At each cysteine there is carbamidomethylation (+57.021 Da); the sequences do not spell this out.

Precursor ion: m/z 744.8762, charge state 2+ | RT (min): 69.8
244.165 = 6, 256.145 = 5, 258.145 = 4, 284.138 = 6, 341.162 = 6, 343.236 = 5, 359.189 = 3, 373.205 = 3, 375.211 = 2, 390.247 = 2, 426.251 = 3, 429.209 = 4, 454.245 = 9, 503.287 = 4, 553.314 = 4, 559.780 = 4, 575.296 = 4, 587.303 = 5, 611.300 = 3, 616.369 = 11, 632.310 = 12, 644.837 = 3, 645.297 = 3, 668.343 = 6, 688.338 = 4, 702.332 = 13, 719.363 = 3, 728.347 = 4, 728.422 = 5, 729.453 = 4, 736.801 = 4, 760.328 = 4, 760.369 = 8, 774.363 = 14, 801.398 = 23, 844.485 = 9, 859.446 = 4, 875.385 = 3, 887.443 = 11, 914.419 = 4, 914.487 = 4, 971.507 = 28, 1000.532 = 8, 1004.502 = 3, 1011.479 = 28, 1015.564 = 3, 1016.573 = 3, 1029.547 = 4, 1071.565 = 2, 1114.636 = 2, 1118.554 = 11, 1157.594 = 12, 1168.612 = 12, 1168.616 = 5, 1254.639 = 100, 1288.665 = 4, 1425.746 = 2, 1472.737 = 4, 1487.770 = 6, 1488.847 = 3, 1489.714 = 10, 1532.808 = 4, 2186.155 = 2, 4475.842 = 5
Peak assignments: y2 +PK = 244.165, y3 +D = 359.189, y5 +VE = 587.303, y6 +D = 702.332, y7 +V = 801.398, y8 +I = 914.487, y9 +G = 971.507, y10 +W = 1157.594, y11 +P = 1254.639, b6 = 688.338, internal PWG = 341.162, internal PWGI = 454.245, internal PWGIV = 553.314, internal PWGIVD = 668.343
Interpretation: AYPWGIVDVEDPK
Probability: 99%
Chemical formula: C70H101N15O21; Monoisotopic mass: 1487.7296 Da; Precursor mass error: +5.5 ppm; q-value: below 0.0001
Probably co-isolated: AYSPALLYLCYR, 2+, precursor 745.38. Ions: y4 = 611.300, y5 = 774.363, y6 = 887.443, y7 = 1000.532, y8 = 1071.565, y9 = 1168.616

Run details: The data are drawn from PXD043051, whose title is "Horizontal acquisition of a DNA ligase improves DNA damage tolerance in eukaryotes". Origin (species): Adineta vaga. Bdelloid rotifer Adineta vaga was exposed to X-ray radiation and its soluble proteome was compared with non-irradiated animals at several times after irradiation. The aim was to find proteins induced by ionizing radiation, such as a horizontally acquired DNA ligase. Sample conditions: material: whole animal soluble protein extract. The proteins were cleaved with trypsin. Instrument: timsTOF Pro.